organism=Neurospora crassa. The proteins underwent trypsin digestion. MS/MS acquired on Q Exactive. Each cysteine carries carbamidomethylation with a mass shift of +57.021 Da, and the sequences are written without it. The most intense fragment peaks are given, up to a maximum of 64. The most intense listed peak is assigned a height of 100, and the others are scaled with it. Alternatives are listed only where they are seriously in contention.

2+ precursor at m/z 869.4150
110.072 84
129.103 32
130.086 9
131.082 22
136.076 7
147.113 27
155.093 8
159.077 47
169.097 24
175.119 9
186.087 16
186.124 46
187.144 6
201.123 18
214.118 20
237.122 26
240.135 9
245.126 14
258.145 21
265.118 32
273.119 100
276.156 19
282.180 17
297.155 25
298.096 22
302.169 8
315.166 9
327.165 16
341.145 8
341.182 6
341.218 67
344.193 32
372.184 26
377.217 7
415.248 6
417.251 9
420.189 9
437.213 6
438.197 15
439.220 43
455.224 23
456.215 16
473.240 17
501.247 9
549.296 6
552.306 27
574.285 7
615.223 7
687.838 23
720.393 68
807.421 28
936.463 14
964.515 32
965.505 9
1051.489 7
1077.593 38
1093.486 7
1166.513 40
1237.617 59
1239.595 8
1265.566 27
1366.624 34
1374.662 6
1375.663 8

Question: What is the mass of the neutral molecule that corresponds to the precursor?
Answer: 1736.815 Da, where the mass equals 2 times (m/z − 1.00728).

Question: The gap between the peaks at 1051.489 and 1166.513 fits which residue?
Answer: For a gap of 115.024, the match is aspartate (D), with residue mass 115.027.

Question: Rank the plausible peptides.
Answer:
- SANVTVDDESPALYEK [0.99]

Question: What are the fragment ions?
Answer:
y1-H2O	129.103
y1-NH3	130.086
a2	131.082
imm. Y	136.076
y1	147.113
b2	159.077
internal PA	169.097
internal AN	186.087
internal NV-CO	186.124
internal VT	201.123
internal NV	214.118
a3	245.126
y2-H2O	258.145
b3	273.119
y2	276.156
internal PAL	282.180
internal NVT-H2O	297.155
internal NVT	315.166
a4	344.193
b4	372.184
y3	439.220
b5-H2O	455.224
b5-NH3	456.215
b5	473.240
y4	552.306
internal PALYE	574.285
y6	720.393
y7	807.421
y8	936.463
y9	1051.489
y10	1166.513
y11	1265.566
y12	1366.624